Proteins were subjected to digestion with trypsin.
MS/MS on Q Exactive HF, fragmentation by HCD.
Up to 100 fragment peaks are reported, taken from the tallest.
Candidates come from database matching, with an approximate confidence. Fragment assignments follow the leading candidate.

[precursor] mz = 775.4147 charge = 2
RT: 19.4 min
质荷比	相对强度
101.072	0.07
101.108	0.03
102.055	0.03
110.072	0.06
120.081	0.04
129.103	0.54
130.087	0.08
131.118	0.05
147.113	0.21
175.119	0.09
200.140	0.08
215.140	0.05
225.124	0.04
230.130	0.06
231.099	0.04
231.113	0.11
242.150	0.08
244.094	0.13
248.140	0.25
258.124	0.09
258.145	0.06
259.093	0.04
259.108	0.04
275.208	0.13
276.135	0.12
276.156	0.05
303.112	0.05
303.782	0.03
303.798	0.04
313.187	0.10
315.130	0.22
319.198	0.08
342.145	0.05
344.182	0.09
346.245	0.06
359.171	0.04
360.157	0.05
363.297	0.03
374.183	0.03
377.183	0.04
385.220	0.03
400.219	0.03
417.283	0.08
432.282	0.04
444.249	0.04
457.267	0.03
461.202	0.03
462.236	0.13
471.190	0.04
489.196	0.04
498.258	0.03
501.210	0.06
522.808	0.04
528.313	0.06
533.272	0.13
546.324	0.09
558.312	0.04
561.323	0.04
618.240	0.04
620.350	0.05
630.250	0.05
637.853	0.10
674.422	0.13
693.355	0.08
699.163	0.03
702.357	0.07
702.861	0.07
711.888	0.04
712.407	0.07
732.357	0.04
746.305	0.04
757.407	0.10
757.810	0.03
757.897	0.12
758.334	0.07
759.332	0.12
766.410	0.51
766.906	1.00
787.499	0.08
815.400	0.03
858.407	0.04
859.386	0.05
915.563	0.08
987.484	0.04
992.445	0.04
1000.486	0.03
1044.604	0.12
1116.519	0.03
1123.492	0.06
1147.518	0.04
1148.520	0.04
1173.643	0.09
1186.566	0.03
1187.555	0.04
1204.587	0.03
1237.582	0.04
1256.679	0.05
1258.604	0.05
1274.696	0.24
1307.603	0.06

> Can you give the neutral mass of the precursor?
1548.815 Da [(m/z − 1.00728) × 2].

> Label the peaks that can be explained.
precursor-NH3++ 766.906; y1-H2O+ 129.103; precursor-H2O++ 766.410; a2+ 248.140; y11+ 1274.696; y1+ 147.113; y2+ 275.208; y6+ 674.422; b2+ 276.135; y9+ 1044.604; y11++ 637.853; y5+ 546.324; y10+ 1173.643; b2-H2O+ 258.124; int(AK) 200.140; int(QL) 242.150; y1-NH3+ 130.087; y8+ 915.563; b12-H2O++ 693.355; y7+ 787.499; y4+ 417.283; a1+ 101.072; b12++ 13C 702.861; b12++ 702.357; int(KE) 258.145; y3+ 346.245; y5-H2O+ 528.313; b7-NH3+ 859.386; y11-H2O+ 1256.679; b11-NH3+ 1258.604; b3-NH3+ 360.157; int(EE) 259.093; y9++ 522.808; b10-NH3+ 1187.555; b7-H2O+ 858.407; b4-NH3+ 489.196; b3-H2O+ 359.171; int(TE) 231.099; imm. F 120.081; b5-NH3+ 618.240; b6-NH3+ 746.305; b2-NH3+ 259.108; b8-NH3+ 987.484; b3+ 377.183; b9-NH3+ 1116.519; imm. E 102.055; int(KEAA) 400.219; b10-H2O+ 1186.566; b10+ 1204.587; imm. K 101.108

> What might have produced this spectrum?
QFTEEQLKEAAKK
Match confidence: 0.99

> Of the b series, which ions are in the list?
b2, b3, b10 and b12.